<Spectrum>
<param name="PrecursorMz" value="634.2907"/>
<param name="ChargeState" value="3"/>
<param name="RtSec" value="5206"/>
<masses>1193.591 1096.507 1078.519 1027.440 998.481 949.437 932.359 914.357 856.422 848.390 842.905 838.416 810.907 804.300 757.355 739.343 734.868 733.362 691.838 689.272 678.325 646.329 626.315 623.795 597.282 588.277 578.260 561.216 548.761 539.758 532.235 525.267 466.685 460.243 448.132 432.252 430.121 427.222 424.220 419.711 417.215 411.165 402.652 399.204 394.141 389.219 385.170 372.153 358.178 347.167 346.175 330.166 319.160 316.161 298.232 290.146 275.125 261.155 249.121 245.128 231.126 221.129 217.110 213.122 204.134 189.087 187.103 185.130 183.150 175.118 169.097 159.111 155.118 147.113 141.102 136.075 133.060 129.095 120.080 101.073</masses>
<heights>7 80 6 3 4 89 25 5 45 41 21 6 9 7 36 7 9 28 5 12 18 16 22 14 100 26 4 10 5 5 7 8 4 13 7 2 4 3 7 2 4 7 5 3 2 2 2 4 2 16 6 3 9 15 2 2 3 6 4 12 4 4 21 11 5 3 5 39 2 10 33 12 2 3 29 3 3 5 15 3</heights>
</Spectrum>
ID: NPSC[Methylthio]IQDQIVMTTYNK (prob. 99%)
PTMs: methylthio (MMTS) blocking on C4; Error: -1.4 ppm; Protein: Uncharacterized protein (POCTA_138.1.T0710179, A0A8S1VPL6); Order taken from the database: N1-C4
Peak labels: 856.42 y(7), 757.36 y(6), 932.36 b(8), 626.32 y(5), 689.27 b(6), 561.22 b(5), 525.27 y(4), 424.22 y(3), 804.30 b(7), 739.34 y(6)-H2O, 448.13 b(4), 838.42 y(7)-H2O, 261.16 y(2), 914.36 b(8)-H2O, 430.12 b(4)-H2O, 372.15 int(QDQ), 1027.44 b(9)-H2O, 136.08 imm. Y, 147.11 y(1), 419.71 y(7)-H2O²⁺

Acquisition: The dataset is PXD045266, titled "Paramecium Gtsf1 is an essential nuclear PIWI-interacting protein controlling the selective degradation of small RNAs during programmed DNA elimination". The specimen is from Paramecium triaurelia. Sample conditions: strain: 51; material: whole cells; time: about 1.5 h before onset of autogamy; extract: anti-FLAG immunoprecipitation. The protein sample was treated with trypsin for digestion. For these measurements the instrument was LTQ Orbitrap Elite.